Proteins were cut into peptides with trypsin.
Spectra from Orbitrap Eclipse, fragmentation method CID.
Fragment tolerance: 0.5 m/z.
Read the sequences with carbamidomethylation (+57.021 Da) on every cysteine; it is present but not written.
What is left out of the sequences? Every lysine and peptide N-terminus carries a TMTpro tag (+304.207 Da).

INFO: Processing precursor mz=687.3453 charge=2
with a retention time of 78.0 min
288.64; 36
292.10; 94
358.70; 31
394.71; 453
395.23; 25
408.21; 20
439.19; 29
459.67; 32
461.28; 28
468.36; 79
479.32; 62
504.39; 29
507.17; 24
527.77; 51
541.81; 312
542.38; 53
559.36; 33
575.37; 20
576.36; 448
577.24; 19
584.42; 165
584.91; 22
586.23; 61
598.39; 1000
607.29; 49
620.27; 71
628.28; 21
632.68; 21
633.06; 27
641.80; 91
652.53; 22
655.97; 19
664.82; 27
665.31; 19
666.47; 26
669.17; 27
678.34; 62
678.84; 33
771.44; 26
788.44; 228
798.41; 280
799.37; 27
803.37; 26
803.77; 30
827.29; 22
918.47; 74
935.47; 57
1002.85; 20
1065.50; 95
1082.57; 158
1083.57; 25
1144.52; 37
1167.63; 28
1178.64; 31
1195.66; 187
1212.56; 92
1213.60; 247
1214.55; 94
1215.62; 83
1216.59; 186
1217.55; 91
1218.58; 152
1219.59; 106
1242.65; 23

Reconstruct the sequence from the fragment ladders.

The precursor at m/z 687.3453 with charge 2+ has a neutral mass of 1372.676 Da.

y series from the C-terminal end, starting value H2O + H+ (19.018):
y2 292.10: +273.08 = a gap that fits C(+57.02) + L/I, or S + W (order open)
y3 439.19: +147.09 = F
y4 586.23: +147.04 = F
y6 798.41: +212.18 = a gap that fits D + P, or L/I + V (order open)
MH+ - last y ion: 575.27 = a gap that fits D + R, after taking off the terminal +304.21 (order open)

b series, read from the N-terminus, beginning at a proton (1.007):
b1 461.28: +460.27 = R with the terminal +304.21
b2 576.36: +115.08 = D
b4 788.44: +212.08 = a gap that fits D + P, or L/I + V (order open)
b5 935.47: +147.03 = F
b6 1082.57: +147.10 = F
b7 1195.66: +113.09 = L/I
Subtract the last b ion from the whole peptide (MH+, less water): 160.01 = C(+57.02)

From these steps alone: RD<gap 212.08>FFLC. L = Leu or Ile.

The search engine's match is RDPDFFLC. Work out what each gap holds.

Gap 212.08 -> PD (212.080)
Total: 1372.677 Da calculated, 1372.676 Da from the precursor.

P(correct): 0.99
Labelled peaks:
ion	m/z
b7++	598.39
b4++	394.71
b2+	576.36
b6++	541.81
y6+	798.41
b4+	788.44
b7+	1195.66
b6+	1082.57
b6-NH3+	1065.50
y2+	292.10
b5-NH3+	918.47
precursor-H2O++	678.34
y4+	586.23
b5+	935.47
b2-NH3+	559.36
b7-NH3+	1178.64
y3+	439.19
a7+	1167.63
b1+	461.28
y6+ isotope	799.37
b4-NH3+	771.44
b6+ isotope	1083.57
b2+ isotope	577.24